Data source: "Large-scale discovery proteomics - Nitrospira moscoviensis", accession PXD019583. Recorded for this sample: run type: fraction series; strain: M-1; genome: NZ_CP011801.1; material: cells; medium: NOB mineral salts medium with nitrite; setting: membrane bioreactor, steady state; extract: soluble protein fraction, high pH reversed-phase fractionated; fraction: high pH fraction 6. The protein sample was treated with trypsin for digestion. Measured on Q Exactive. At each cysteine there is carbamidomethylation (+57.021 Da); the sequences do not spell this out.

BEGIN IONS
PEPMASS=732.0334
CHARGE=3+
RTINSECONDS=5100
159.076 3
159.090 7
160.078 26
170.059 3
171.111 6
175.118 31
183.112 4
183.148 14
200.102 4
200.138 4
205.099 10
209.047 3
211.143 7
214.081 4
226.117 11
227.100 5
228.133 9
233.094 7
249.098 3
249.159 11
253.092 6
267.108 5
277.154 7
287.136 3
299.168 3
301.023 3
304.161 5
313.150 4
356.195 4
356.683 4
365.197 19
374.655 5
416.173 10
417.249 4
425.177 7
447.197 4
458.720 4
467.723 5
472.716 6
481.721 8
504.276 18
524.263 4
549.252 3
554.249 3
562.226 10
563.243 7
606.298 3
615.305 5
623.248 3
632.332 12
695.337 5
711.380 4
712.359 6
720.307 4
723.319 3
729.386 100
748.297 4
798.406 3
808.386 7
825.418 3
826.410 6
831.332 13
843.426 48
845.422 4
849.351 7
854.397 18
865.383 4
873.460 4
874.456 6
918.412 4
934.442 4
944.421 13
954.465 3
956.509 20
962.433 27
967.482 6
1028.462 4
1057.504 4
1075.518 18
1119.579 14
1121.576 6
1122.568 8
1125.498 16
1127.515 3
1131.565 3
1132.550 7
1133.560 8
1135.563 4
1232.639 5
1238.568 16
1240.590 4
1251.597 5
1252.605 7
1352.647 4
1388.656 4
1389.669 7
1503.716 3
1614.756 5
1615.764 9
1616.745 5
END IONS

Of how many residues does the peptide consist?
Residues: 18.

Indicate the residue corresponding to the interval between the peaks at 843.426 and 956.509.
The gap comes to 113.083. The residue that fits is leucine or isoleucine (L/I), residue mass 113.084.

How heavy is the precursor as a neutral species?
2193.078 Da, found by subtracting 1.00728 from the m/z and multiplying the difference by 3.

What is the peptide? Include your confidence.
IPPDHDWTLYLNPQSLER (secure)

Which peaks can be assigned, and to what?
175.118: y1, 304.161: y2, 417.249: y3, 504.276: y4, 632.332: y5, 729.386: y6, 365.197: y6++, 843.426: y7, 956.509: y8, 1119.579: y9, 211.143: b2, 962.433: b8, 481.721: b8++, 1075.518: b9, 1238.568: b10, 287.136: y2-NH3, 615.305: y5-NH3, 711.380: y6-H2O, 712.359: y6-NH3, 356.195: y6-H2O++, 356.683: y6-NH3++, 825.418: y7-H2O, 826.410: y7-NH3, 944.421: b8-H2O, 472.716: b8-H2O++, 1057.504: b9-H2O, 183.148: a2, 934.442: a8, 200.138: internal LN-CO, 226.117: internal PQ, 228.133: internal LN, 249.159: internal LY-CO, 253.092: internal DH, 277.154: internal LY, 313.150: internal PQS, 447.197: internal PPDH, 562.226: internal PPDHD, 748.297: internal PPDHDW, 159.090: imm W

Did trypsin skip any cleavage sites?
Zero.

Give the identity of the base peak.
Ion: y6. m/z: 729.386. Corresponds to the last 6 residues (PQSLER), charge 1+.

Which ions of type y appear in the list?
y1, y2, y3, y4, y5, y6, y7, y8 and y9.